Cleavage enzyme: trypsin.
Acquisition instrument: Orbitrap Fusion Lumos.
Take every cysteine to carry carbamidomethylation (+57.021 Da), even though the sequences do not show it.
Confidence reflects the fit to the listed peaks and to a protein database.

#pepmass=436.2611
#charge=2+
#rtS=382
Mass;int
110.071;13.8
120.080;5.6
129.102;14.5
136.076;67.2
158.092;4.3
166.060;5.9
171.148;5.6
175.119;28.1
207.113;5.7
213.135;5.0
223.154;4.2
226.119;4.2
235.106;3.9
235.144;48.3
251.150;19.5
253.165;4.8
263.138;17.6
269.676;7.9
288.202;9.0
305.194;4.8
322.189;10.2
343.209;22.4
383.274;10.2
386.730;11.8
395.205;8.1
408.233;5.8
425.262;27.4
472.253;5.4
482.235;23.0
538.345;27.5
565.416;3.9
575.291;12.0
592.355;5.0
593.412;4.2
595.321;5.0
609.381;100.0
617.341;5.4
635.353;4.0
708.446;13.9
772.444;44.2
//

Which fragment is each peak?
y1	175.12
y2	288.20
y3	425.26
y4	538.35
y4²⁺	269.68
y5	609.38
y5²⁺	305.19
y6	772.44
y6²⁺	386.73
b2	263.14
y1-NH3	158.09
y3-NH3	408.23
y5-NH3	592.36
a2	235.14
int. YA-CO	207.11
int. LH-CO	223.15
int. YA	235.11
int. LH	251.15
int. ALH	322.19
imm(H)	110.07
imm(Y)	136.08

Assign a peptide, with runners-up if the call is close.
VYALHLR [almost certain, 99%]

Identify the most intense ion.
The peak at m/z 609.381 comes from y5, that is, the last 5 residues (ALHLR), charge 1+.

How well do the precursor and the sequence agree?
The calculated m/z comes out at 436.2611, for an error of +0.1 ppm.

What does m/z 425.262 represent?
That's y3 at m/z 425.262, in other words the last 3 residues (HLR), charge 1+.